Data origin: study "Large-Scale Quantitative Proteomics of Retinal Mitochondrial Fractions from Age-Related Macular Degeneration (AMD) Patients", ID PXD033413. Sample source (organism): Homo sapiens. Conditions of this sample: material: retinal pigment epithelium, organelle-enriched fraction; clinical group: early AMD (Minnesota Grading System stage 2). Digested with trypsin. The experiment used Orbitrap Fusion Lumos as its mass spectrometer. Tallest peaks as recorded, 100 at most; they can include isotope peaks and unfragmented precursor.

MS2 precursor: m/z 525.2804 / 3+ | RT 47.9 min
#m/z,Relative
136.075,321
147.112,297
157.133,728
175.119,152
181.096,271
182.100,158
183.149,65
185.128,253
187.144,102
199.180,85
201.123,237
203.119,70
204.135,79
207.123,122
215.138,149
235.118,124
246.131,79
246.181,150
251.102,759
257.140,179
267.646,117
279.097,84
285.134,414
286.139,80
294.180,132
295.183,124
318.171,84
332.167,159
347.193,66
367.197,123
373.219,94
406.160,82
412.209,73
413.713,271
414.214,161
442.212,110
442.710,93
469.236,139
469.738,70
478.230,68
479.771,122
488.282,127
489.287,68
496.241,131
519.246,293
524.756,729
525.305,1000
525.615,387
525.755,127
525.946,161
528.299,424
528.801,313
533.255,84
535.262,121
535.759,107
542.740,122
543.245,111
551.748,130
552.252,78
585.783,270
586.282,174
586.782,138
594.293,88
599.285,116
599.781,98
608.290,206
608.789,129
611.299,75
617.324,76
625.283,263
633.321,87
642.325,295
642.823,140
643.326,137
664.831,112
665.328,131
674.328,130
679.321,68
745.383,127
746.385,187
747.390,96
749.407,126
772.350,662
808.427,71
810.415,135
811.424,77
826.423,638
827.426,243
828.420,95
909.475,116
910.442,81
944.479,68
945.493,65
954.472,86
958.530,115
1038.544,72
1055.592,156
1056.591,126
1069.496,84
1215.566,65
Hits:
* HFPHPPQC(+57.02)TLLVK	99%
Modifications: carbamidomethylation on C8 | Formula: C73H112N20O17S | Mass error: -2.6 ppm | Bonds covered: 7 of 12 | Protein: ER membrane protein complex subunit 1 (EMC1, Q8N766) | Protein positions: 580-592
Identified fragments: 147.112 [y1], 246.181 [y2], 257.140 [a2], 285.134 [b2], 286.139 [b2 isotope], 479.771 [y8++], 519.246 [b4], 528.299 [y9++], 528.801 [y9++ isotope], 542.740 [b9-H2O++], 543.245 [b9-H2O++ isotope], 551.748 [b9++], 552.252 [b9++ isotope], 599.285 [b10-H2O++], 599.781 [b10-H2O++ isotope], 608.290 [b10++], 608.789 [b10++ isotope], 664.831 [b11++], 665.328 [b11++ isotope], 958.530 [y8], 1055.592 [y9], 1056.591 [y9 isotope], 1215.566 [b10]